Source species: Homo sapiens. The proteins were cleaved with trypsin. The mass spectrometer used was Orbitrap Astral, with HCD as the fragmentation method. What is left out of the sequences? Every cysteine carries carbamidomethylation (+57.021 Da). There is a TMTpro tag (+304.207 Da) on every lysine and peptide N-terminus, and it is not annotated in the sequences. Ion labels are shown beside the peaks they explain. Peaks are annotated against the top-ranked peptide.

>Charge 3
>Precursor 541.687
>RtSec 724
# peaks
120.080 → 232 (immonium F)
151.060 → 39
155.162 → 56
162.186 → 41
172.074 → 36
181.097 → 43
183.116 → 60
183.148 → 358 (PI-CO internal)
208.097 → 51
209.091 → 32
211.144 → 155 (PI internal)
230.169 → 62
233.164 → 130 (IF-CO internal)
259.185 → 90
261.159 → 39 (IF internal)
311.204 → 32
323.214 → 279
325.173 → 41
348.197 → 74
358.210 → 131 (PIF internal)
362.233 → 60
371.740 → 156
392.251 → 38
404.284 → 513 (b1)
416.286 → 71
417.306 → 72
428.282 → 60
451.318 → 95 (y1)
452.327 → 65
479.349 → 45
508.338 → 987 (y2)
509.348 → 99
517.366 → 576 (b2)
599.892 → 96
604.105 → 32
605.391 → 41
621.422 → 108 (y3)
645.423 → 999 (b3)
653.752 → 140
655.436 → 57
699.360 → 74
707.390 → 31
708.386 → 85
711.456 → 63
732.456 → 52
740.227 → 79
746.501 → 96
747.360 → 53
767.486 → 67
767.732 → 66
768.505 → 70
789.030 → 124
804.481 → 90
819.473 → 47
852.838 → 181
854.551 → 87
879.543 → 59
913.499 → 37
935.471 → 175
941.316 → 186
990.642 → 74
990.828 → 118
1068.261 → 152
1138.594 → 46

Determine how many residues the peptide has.
9 residues in total.

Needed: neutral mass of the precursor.
Using (m/z − 1.00728) × 3, the mass is 1622.039 Da.

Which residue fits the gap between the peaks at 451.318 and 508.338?
Gap 57.020: glycine (G), residue mass 57.021.

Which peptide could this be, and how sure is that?
VIQPIFLGK [0.99]

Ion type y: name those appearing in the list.
y1, y2 and y3.

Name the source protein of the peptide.
ATP-binding cassette sub-family C member 4 (ABCC4, O15439), residues 107 to 115.